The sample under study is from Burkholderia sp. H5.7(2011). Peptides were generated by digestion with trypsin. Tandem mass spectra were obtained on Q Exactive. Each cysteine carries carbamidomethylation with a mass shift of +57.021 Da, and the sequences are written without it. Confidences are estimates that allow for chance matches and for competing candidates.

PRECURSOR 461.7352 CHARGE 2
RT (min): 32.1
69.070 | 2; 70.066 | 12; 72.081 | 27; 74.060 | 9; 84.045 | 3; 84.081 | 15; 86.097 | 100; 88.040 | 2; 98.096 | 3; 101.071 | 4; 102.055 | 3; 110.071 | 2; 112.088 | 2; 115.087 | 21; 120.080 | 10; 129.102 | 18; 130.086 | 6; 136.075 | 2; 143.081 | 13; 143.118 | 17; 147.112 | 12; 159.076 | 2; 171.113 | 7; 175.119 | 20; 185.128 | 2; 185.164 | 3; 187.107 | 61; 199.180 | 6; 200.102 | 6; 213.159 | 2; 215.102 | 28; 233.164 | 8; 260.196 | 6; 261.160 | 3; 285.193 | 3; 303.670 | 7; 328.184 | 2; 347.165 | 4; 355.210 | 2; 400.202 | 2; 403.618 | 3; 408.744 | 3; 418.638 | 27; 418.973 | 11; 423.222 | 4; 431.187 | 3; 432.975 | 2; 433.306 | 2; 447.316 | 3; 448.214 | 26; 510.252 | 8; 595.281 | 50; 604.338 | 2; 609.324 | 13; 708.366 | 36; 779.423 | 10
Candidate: DVIFTGDR
Probability correct: 0.99
Next best: none close
Elemental formula: C40H63N11O14; Calculated monoisotopic mass: 921.4556 Da; Mass error: +0.3 ppm; Intensity explained: 60%; Backbone bonds with an ion: 5 of 7; Observed mass: 921.456 Da; Order not fixed by the main ion series: D1-V2, G6-D7
Peak identities:
175.12 → y1+
347.17 → y3+
448.21 → y4+
595.28 → y5+
708.37 → y6+
215.10 → b2+
328.18 → b3+
431.19 → y4-NH3+
88.04 → a1+
187.11 → a2+
159.08 → TG internal
185.16 → VI-CO internal
213.16 → VI internal
233.16 → IF-CO internal
261.16 → IF internal
72.08 → imm V
74.06 → imm T
86.10 → imm L/I
112.09 → imm R-NH3
120.08 → imm F